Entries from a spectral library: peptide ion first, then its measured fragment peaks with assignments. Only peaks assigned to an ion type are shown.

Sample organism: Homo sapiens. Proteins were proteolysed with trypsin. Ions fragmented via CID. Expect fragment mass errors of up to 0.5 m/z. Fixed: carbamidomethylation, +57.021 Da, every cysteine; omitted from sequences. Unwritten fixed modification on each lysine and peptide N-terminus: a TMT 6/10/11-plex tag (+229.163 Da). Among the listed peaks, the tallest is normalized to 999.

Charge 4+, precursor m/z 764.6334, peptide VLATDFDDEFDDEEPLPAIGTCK
mz = 329.17, ab = 109, label = b1+
mz = 376.28, ab = 120, label = y1+
mz = 442.36, ab = 95, label = b2+
mz = 488.30, ab = 273, label = y7++
mz = 513.36, ab = 119, label = b3+
mz = 536.29, ab = 194, label = y2+
mz = 593.65, ab = 999, label = y9++
mz = 614.38, ab = 133, label = b4+
mz = 618.54, ab = 394, label = b9++
mz = 637.28, ab = 115, label = y3+
mz = 658.28, ab = 495, label = y10++
mz = 676.46, ab = 134, label = y4-H2O+
mz = 692.02, ab = 569, label = b10++
mz = 694.32, ab = 249, label = y4+
mz = 713.31, ab = 90, label = y11-H2O++
mz = 722.40, ab = 161, label = y11++
mz = 729.36, ab = 158, label = b5+
mz = 807.26, ab = 149, label = y5+ or b12++
mz = 837.65, ab = 416, label = y13++
mz = 871.44, ab = 243, label = b13++
mz = 876.52, ab = 176, label = b6+
mz = 877.68, ab = 85, label = b6+ 13C
mz = 910.95, ab = 160, label = y14++
mz = 935.88, ab = 167, label = b14++
mz = 991.49, ab = 156, label = b7+
mz = 992.61, ab = 105, label = b7+ 13C
mz = 1106.57, ab = 79, label = b8+
mz = 1235.62, ab = 273, label = b9+
mz = 1236.68, ab = 204, label = b9+ 13C
Confidence in the match: 0.99

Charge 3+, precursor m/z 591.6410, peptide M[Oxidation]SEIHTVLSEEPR
mz = 272.20, ab = 476, label = y2+
mz = 401.11, ab = 82, label = y3+
mz = 422.22, ab = 319, label = b5++
mz = 472.72, ab = 581, label = b6++
mz = 513.35, ab = 307, label = b7-H2O++
mz = 522.31, ab = 294, label = b7++
mz = 534.22, ab = 174, label = y9++
mz = 578.69, ab = 250, label = b8++
mz = 585.69, ab = 999, label = prec-H2O+++
mz = 617.20, ab = 388, label = y5+
mz = 706.34, ab = 231, label = b4+
mz = 707.28, ab = 86, label = b4+ 13C
mz = 730.26, ab = 522, label = y6+
mz = 731.22, ab = 121, label = y6+ 13C
mz = 751.36, ab = 793, label = b11++
mz = 829.38, ab = 225, label = y7+
mz = 930.45, ab = 218, label = y8+
mz = 931.52, ab = 109, label = y8+ 13C
Confidence in the match: 0.99